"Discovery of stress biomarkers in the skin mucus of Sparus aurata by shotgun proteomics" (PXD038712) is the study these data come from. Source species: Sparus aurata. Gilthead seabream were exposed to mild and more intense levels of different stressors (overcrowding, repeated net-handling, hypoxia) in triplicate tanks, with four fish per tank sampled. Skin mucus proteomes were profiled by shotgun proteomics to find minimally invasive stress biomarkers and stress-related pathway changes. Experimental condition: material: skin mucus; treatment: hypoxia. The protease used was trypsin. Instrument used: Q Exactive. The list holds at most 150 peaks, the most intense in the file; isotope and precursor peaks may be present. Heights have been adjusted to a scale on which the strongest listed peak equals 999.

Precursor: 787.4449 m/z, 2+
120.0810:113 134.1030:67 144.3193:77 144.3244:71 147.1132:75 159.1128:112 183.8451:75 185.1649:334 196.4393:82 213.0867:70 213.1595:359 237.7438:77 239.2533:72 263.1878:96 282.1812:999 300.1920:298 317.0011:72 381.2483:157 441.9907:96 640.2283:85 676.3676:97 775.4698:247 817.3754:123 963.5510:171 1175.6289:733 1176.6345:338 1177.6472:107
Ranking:
* VLSVPDSTPFTAVLK (confidence 90%)
PTMs: none | Monoisotopic mass: 1572.8763 Da | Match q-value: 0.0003 | Protein's organism: Sparus aurata | Residues whose order the peaks leave open: V1-L2, P5-D6, S7-T8, P9-L14
Peak annotations: y1 147.1132, y7 775.4698, y9 963.5510, y11 1175.6289, b2 213.1595, b3 300.1920, b3-H2O 282.1812, b4-H2O 381.2483, a2 185.1649, int. PD 213.0867, immonium F 120.0810, y11+i 1176.6345, y11+2i 1177.6472